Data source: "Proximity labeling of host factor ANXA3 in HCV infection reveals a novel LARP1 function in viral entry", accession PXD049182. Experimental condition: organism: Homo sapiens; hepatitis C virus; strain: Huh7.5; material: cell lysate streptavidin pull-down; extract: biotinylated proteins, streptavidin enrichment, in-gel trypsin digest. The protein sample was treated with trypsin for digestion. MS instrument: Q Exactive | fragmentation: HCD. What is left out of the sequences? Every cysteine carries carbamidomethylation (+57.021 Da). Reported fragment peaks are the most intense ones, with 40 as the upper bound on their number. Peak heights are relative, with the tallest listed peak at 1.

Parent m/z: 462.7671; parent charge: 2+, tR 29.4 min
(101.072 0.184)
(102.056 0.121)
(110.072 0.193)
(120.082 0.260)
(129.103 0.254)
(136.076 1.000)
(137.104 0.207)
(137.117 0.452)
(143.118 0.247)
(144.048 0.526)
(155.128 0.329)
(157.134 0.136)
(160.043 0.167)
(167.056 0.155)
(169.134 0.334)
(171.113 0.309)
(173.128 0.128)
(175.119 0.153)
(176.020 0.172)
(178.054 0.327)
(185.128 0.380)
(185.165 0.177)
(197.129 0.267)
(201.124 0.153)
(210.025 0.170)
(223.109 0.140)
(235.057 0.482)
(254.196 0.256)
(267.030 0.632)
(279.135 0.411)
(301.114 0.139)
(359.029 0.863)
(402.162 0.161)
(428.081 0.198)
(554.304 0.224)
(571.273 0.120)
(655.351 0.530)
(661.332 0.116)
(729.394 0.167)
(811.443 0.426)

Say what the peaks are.
- 155.128: y1
- 254.196: y2
- 554.304: y5
- 655.351: y6
- 811.443: y8
- 171.113: b2
- 137.117: y1-H2O
- 143.118: a2

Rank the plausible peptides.
LGVTANDVK[Label:13C(6)15N(2)]
Confidence: very strong

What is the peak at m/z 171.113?
For m/z 171.113, the assignment is b2: the first 2 residues (LG), charge 1+.

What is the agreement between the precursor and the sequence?
With a calculated m/z of 462.7656, the error comes to +3.1 ppm.

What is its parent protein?
Malate dehydrogenase, cytoplasmic (MDH1, P40925, Homo sapiens), residues 171 to 179.